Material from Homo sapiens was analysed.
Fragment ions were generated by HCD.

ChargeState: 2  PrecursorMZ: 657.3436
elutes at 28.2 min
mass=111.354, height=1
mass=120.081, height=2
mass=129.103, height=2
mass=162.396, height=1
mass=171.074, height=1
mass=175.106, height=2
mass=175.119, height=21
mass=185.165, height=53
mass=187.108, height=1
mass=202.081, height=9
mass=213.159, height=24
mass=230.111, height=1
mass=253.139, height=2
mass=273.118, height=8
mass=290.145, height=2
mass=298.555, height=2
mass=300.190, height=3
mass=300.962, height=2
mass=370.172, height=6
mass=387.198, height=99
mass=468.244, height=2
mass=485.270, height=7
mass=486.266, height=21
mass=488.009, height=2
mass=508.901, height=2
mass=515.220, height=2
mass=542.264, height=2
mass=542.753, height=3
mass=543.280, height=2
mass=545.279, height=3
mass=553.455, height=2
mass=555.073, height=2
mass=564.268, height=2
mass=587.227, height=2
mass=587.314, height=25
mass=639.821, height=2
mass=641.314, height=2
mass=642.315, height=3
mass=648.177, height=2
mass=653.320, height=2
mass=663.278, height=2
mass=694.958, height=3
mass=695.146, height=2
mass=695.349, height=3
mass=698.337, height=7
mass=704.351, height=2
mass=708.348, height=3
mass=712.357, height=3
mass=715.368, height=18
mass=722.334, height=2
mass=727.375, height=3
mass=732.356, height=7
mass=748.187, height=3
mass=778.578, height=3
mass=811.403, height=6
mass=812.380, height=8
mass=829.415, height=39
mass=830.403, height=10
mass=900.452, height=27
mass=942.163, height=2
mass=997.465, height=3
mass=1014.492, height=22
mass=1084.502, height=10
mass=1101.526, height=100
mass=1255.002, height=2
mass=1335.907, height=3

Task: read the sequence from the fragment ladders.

With m/z 657.3436 and charge 2+, the precursor has a neutral mass of 1312.673 Da.

Series: y; read from: C-terminus; start: water plus a proton (19.018):
y1 175.119: +156.101 = R
y2 290.145: +115.026 = D
y3 387.198: +97.053 = P
y4 486.266: +99.068 = V
y5 587.314: +101.048 = T
y6 715.368: +128.054 = Q
y7 829.415: +114.047 = N
y8 900.452: +71.037 = A
y9 1014.492: +114.040 = N
y10 1101.526: +87.034 = S
The gap from the last y ion to the whole peptide (MH+) is 212.15, which corresponds to perhaps L/I + V (order unknown)

b-ion ladder, read starting at the N-terminus, from a single proton (1.007):
b2 213.159: +212.152 = perhaps L/I + V (order unknown)
b3 300.190: +87.031 = S
b5 485.270: +185.080 = perhaps A + N, or G + Q (order unknown)
b7 727.375: +242.105 = perhaps N + Q (order unknown)

What the steps support is <gap 212.152>SNANQTVPDR; they leave the rest open.

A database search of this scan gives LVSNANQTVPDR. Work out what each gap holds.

The gap of 212.152 is LV, calculated 212.152.
Its calculated mass is 1312.674 Da, and the precursor gives 1312.673.

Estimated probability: 99%
Matched peaks:
- 175.119: y1
- 185.165: a2
- 187.108: VS internal
- 202.081: SN internal
- 213.159: b2
- 230.111: QT internal
- 273.118: y2-NH3
- 290.145: y2
- 300.190: b3
- 370.172: y3-NH3
- 387.198: y3
- 468.244: b5-NH3
- 485.270: b5
- 486.266: y4
- 542.264: y10-H2O^2
- 542.753: y10-NH3^2
- 587.314: y5
- 715.368: y6
- 727.375: b7
- 812.380: y7-NH3
- 829.415: y7
- 900.452: y8
- 997.465: y9-NH3
- 1014.492: y9
- 1084.502: y10-NH3
- 1101.526: y10